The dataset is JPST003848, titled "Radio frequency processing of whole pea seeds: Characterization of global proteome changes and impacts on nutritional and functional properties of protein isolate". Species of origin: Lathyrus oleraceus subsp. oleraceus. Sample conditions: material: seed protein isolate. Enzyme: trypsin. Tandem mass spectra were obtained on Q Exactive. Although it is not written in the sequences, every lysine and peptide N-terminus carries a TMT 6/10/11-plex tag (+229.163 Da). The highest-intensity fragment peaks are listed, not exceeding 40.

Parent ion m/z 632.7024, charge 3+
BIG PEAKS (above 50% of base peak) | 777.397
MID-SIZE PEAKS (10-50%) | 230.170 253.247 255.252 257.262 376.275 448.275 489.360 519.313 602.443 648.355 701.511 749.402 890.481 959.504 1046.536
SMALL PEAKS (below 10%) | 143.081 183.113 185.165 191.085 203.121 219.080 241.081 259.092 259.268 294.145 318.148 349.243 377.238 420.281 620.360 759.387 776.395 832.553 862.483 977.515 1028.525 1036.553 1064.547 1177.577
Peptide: FAAEEISSMVLIK (99%)
Mass error: +0.5 ppm
Annotation: 143.081 internal AA | 191.085 internal SM-28 | 219.080 internal SM | 230.170 whole tag | 241.081 internal EE-18 | 259.092 internal EE | 318.148 internal SMV | 349.243 a1 | 376.275 y1 | 377.238 b1 | 420.281 a2 | 448.275 b2 | 489.360 y2 | 519.313 b3 | 602.443 y3 | 620.360 a4 | 648.355 b4 | 701.511 y4 | 749.402 a5 | 759.387 b5-18 | 777.397 b5 | 832.553 y5 | 862.483 a6 | 890.481 b6 | 959.504 b7-18 | 977.515 b7 | 1036.553 a8 | 1046.536 b8-18 | 1064.547 b8 | 1177.577 b9-18